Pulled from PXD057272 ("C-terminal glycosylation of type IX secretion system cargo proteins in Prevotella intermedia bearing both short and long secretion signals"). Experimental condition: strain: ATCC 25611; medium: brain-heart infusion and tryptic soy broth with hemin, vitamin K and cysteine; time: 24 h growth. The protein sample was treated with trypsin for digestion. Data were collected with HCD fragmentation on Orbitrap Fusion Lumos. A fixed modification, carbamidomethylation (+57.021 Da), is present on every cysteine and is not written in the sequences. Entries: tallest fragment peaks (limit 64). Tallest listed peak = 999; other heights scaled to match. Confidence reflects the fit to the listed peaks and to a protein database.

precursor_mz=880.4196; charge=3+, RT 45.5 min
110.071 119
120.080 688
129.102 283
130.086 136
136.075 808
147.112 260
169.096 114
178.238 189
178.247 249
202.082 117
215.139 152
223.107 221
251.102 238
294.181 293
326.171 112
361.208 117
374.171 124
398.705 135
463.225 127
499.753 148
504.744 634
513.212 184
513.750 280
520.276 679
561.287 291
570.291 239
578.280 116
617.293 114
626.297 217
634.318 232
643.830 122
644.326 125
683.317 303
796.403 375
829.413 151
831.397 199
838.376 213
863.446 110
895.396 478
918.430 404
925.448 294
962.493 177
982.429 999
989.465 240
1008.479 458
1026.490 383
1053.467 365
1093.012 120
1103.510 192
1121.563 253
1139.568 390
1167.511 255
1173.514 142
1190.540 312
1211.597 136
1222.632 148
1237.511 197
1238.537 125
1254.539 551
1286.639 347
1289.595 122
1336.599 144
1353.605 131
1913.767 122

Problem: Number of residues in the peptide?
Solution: Residues: 24.

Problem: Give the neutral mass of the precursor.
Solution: The m/z less the proton mass (1.00728), all multiplied by 3, is 2638.237 Da.

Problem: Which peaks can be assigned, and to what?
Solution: 147.11: y1, 294.18: y2, 520.28: y4, 634.32: y5, 838.38: y7, 895.40: y8, 982.43: y9, 1053.47: y10, 1167.51: y11, 1254.54: y12, 1353.61: y13, 513.21: b4, 626.30: b5, 683.32: b6, 796.40: b7, 398.71: b7^2, 925.45: b8, 463.23: b8^2, 1026.49: b9, 513.75: b9^2, 1139.57: b10, 570.29: b10^2, 1286.64: b11, 643.83: b11^2, 829.41: b15^2, 129.10: y1-H2O, 130.09: y1-NH3, 617.29: y5-NH3, 831.40: y8-CH4SO, 918.43: y9-CH4SO, 989.47: y10-CH4SO, 1103.51: y11-CH4SO, 1190.54: y12-CH4SO, 1237.51: y12-NH3, 962.49: b9-CH4SO, 1008.48: b9-H2O, 504.74: b9-H2O^2, 1121.56: b10-H2O, 561.29: b10-H2O^2, 202.08: internal SN, 215.14: internal TL, 374.17: internal PEF, 110.07: imm(H), 120.08: imm(F), 644.33: b11^2 13C

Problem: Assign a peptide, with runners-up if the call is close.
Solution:
  VM[Oxidation]HELGIETLFVSNASGGM[Oxidation]NPEFK [99%]

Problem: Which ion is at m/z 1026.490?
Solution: m/z 1026.490 corresponds to b9, i.e. the first 9 residues (VMHELGIET), charge 1+.

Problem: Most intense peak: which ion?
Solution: Identity of m/z 982.429: y9 - the last 9 residues (SGGMNPEFK), charge 1+.

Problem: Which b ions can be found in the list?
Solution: b4, b5, b6, b7, b8, b9, b10, b11 and b15.